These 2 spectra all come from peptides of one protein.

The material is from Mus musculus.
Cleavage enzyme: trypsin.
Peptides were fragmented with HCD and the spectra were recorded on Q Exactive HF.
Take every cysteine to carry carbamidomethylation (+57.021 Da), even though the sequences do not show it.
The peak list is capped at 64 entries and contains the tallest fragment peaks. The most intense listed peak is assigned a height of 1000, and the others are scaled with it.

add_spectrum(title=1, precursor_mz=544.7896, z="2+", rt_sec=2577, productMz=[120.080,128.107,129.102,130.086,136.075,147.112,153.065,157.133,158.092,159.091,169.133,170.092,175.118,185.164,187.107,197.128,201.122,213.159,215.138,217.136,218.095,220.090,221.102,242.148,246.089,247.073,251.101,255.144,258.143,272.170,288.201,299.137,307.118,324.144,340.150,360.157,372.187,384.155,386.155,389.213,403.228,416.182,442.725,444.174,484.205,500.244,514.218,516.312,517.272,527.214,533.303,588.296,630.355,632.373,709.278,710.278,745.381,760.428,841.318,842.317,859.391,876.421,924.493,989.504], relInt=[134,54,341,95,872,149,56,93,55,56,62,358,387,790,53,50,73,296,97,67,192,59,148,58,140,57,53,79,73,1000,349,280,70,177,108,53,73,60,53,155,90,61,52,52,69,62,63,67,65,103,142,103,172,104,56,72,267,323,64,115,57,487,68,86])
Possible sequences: {"VLMDLQNQK": "99%"}
Peak annotations: y1-18 (129.102), y1-17 (130.086), y1 (147.112), a2 (185.164), b2 (213.159), y2-17 (258.143), internal-LMD (360.157), y3-17 (372.187), y3 (389.213), y4-17 (500.244), y4 (517.272), y5 (630.355), y6 (745.381), y7-17 (859.391), y7 (876.421), y8 (989.504)
Looks chimeric with: YYGAVGSTLR, charge 2, m/z 543.78; its peaks: y1 (175.118), y2 (288.201), b3 (384.155), y5 (533.303), y6 (632.373), y8 (760.428)

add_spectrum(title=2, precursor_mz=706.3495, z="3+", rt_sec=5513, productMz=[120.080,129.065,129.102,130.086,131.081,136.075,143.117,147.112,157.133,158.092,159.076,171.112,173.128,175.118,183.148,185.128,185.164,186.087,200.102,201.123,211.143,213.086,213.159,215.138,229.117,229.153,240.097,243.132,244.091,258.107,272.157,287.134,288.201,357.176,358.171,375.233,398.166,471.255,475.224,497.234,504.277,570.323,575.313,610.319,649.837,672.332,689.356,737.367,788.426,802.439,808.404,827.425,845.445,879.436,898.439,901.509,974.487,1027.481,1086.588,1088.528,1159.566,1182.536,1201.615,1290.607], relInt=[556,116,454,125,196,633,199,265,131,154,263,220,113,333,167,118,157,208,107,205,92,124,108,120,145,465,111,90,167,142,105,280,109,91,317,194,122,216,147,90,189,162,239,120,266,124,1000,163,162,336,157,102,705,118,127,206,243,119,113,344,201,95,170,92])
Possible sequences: {"SAQALVEQMANEGVNAESIR": "90%"}
Peak annotations: a2 (131.081), internal-AL-28 (157.133), y1-17 (158.092), b2 (159.076), internal-SI-28 (173.128), y1 (175.118), internal-AL (185.128), internal-LV-28 (185.164), internal-AN (186.087), internal-AQ (200.102), internal-SI (201.123), internal-LV (213.159), internal-VE (229.117), internal-EQ-18 (240.097), internal-NE (244.091), internal-EQ (258.107), b3 (287.134), y2 (288.201), internal-VEQ (357.176), b4 (358.171), y3 (375.233), b5 (471.255), y4 (504.277), b6 (570.323), y5 (575.313), y6-17 (672.332), y6 (689.356), y7 (788.426), b8 (827.425), y8 (845.445), y9 (974.487), y10 (1088.528), y11 (1159.566), y12 (1290.607)

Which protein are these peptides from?
Dystrophin (Dmd, P11531).